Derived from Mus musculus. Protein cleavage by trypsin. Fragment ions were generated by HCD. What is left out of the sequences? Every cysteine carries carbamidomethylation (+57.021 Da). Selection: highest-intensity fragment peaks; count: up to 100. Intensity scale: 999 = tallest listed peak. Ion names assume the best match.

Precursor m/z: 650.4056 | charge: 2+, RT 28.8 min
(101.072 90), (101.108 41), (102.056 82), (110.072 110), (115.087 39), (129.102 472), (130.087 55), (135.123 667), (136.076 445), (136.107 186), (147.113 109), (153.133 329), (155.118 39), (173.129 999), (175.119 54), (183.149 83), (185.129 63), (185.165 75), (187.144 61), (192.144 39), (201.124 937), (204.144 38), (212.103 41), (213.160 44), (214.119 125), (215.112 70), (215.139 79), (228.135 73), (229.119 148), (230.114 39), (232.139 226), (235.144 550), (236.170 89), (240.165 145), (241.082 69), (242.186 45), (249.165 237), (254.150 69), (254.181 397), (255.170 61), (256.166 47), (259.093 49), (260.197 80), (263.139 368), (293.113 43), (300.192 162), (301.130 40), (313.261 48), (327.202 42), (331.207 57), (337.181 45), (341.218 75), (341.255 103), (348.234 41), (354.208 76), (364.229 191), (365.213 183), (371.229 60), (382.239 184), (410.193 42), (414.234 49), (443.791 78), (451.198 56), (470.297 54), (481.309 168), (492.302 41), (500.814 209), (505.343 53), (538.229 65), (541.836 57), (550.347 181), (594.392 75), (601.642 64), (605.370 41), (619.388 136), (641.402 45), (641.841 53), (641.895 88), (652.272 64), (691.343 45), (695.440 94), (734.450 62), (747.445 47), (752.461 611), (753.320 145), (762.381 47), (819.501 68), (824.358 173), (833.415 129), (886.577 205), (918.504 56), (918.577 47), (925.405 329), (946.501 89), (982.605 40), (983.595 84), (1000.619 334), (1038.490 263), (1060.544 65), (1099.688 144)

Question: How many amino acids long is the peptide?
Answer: 12 residues long.

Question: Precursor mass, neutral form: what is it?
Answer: 1298.797 Da = 2 × (m/z − 1.00728).

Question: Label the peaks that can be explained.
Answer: y1 = 153.133, y2 = 254.181, y3 = 382.239, y4 = 481.309, y5 = 594.392, y6 = 695.440, y7 = 752.461, y8 = 886.577, y8^2 = 443.791, y9 = 1000.619, y9^2 = 500.814, y10 = 1099.688, y10^2 = 550.347, b2 = 201.124, b3 = 300.192, b4 = 414.234, b6 = 605.370, b8 = 819.501, b9 = 918.577, y1-H2O = 135.123, y1-NH3 = 136.107, y2-H2O = 236.170, y3-H2O = 364.229, y3-NH3 = 365.213, y7-H2O = 734.450, y9-H2O = 982.605, y9-NH3 = 983.595, y9-NH3^2 = 492.302, y10-NH3^2 = 541.836, a2 = 173.129, precursor-H2O^2 = 641.402, precursor-NH3^2 = 641.895, internal LV-CO = 185.165, internal TL-CO = 187.144, internal K[Label:13C(6)]G = 192.144, internal QT-H2O = 212.103, internal LV = 213.160, internal VN = 214.119, internal TL = 215.139, internal VQ = 228.135, internal QT = 230.114, internal NK[Label:13C(6)] = 249.165, internal LVN = 327.202, internal LVQ = 341.218, internal VNK[Label:13C(6)] = 348.234, internal GTLV = 371.229, immonium Q = 101.072

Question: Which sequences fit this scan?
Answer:
1) SLVNK[Label:13C(6)]GTLVQTK[Label:13C(6)] (prob. 0.99)

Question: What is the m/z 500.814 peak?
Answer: That's y9^2 at m/z 500.814, in other words the last 9 residues (NKGTLVQTK), charge 2+.

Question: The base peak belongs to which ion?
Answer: Peak at m/z 173.129, assigned a2: the first 2 residues (SL), charge 1+, minus CO.